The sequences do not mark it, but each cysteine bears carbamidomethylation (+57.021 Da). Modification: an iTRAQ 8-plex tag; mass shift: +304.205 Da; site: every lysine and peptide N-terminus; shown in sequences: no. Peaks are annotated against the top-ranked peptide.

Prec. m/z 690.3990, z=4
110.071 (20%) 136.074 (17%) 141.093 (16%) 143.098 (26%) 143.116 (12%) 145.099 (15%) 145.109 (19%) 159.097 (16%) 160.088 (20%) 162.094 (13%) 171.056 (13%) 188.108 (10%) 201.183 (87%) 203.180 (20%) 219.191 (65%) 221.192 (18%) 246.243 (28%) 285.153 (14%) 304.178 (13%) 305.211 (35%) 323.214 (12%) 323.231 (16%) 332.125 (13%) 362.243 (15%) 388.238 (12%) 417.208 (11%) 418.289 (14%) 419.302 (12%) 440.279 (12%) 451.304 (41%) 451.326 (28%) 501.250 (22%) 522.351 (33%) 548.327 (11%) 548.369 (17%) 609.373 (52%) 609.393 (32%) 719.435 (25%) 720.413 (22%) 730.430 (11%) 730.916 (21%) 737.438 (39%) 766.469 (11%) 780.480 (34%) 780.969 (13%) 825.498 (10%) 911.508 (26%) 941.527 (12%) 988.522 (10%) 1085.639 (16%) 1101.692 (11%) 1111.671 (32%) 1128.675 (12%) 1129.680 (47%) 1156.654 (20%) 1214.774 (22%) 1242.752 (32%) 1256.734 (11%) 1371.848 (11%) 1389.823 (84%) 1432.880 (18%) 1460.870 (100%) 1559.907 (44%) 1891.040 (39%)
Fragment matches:
451.33: y1
522.35: y2
609.39: y3
737.44: y4
1129.68: b5
1242.75: b6
1389.82: b7
1460.87: b8
1559.91: b9
780.48: b9^2
911.51: b11^2
719.44: y4-18
720.41: y4-17
1111.67: b5-18
1371.85: b7-18
1891.04: b12-18
305.21: tag ion
Proposed peptides:
- TFKGSIFAVFDSIQSAK (confident)
Chemical formula: C107[13C]21H204N29[15N]3O34 | Calculated mass: 2757.5833 Da | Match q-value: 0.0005 | Taxon: Mus musculus | Stretches of unproven order: T1-S5, F10-D11, S12-I13

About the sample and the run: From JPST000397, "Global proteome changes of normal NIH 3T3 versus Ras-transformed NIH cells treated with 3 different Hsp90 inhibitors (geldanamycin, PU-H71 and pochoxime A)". Origin (species): Mus musculus. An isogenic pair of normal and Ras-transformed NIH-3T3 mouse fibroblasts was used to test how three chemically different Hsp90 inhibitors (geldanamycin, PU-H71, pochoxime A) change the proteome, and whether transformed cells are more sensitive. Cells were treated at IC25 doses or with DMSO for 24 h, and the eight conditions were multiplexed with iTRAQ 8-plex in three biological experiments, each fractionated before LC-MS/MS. For digestion, trypsin was used. The instrument was TripleTOF 5600.